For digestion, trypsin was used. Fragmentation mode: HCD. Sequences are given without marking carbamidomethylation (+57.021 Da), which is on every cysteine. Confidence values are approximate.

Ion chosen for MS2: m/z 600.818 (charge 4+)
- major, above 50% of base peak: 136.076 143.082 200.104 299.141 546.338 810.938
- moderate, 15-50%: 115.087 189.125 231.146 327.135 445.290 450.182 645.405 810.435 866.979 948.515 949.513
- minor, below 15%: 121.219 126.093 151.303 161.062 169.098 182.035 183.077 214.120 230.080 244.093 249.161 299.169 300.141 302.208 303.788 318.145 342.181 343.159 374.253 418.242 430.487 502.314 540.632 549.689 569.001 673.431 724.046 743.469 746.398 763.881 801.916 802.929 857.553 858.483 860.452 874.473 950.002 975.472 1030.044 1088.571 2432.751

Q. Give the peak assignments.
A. 546.34 y(5); 136.08 imm(Y); 143.08 b(2); 810.94 y(15)^2 M+1; 200.10 int. AQ; 299.14 int. YY-CO; 810.44 y(15)^2; 866.98 y(16)^2; 115.09 a(2); 327.14 int. YY; 948.52 y(17)^2; 645.41 y(6); 445.29 y(4); 214.12 b(3); 1030.04 y(18)^2; 874.47 y(8); 801.92 y(15)-NH3^2; 374.25 y(3); 540.63 y(15)^3; 342.18 b(4); 230.08 int. ND

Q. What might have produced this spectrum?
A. AAAQYYLGNFRSALNDVTAARK, probability 99%

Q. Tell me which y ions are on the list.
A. y3, y4, y5, y6, y8, y15, y16, y17 and y18.